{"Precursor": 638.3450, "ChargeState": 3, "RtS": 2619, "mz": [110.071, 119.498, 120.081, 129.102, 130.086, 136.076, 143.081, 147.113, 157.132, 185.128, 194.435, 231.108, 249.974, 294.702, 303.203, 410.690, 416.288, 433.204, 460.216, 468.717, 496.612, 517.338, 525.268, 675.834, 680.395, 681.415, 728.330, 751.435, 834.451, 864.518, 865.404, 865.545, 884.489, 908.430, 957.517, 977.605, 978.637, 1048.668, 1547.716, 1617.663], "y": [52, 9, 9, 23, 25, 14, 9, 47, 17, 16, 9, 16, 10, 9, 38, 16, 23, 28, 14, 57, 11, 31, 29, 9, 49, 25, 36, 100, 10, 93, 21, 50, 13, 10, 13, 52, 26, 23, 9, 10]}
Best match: (+42.01)-NGQTREHALLAYTLGVK
Conf.: 99%
Alternatives: none
Mods: acetylation on the N-terminus
Formula: C84H137N25O26
Mass error: -1.8 ppm
Bonds covered: 10 of 16
Fragment assignments:
110.071,H immonium
129.102,y1-H2O
130.086,y1-NH3
136.076,Y immonium
147.113,y1
157.132,internal AL-CO
185.128,internal AL
303.203,y3
416.288,y4
433.204,b7²⁺
468.717,b8²⁺
517.338,y5
525.268,b9²⁺
680.395,y6
728.330,b6
751.435,y7
864.518,y8
865.404,b7
977.605,y9

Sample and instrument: Sample from Homo sapiens. Cleavage enzyme: trypsin. Frag. method: HCD.